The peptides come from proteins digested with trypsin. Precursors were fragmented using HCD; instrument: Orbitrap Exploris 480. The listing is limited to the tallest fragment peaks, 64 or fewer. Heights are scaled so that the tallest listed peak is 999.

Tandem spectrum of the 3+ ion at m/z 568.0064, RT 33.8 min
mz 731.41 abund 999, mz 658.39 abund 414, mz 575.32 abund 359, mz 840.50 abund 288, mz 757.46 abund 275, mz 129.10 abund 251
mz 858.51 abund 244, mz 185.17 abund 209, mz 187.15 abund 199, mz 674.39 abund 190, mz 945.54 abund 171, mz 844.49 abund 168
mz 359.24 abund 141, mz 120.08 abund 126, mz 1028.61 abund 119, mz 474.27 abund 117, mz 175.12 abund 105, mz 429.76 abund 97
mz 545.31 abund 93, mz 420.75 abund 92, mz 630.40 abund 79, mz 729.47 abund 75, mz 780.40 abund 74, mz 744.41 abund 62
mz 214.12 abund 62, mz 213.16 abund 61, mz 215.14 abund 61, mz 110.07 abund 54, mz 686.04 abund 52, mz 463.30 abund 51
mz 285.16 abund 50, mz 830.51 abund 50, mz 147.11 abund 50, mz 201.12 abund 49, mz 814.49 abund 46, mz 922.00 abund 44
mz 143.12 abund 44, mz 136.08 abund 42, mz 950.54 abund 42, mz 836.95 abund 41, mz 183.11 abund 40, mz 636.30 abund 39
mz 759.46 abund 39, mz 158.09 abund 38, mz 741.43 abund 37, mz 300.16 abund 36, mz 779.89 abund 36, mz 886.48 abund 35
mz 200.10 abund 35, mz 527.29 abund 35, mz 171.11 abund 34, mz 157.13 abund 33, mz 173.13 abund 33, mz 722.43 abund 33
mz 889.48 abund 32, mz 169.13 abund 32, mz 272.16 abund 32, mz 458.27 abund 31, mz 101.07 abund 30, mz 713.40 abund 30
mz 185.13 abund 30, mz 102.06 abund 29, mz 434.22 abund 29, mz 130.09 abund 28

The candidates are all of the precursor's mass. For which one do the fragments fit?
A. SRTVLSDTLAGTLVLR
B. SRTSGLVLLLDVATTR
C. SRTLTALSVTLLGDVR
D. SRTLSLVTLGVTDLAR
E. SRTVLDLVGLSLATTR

SRTLSLVTLGVTDLAR, choice D. Matched b and y fragment ions: 2 for A, 2 for B, 2 for C, 15 for D and 1 for E.

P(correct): 99%
Labelled peaks: 143.12 internal LG-CO, 158.09 y1-NH3, 171.11 internal LG, 173.13 internal LS-CO, 175.12 y1, 183.11 internal LS-H2O, 185.17 internal LV-CO, 187.15 internal TL-CO, 201.12 internal LS, 213.16 internal LV, 215.14 internal TL, 272.16 internal TLG, 300.16 internal DLA, 359.24 y3, 420.75 b8-H2O²⁺, 429.76 b8²⁺, 458.27 b4, 474.27 y4, 527.29 b5-H2O, 545.31 b5, 575.32 y5, 630.40 a6, 658.39 b6, 674.39 y6, 713.40 y7-H2O, 729.47 a7, 731.41 y7, 757.46 b7, 830.51 a8, 840.50 b8-H2O, 844.49 y8, 858.51 b8, 945.54 y9, 1028.61 b10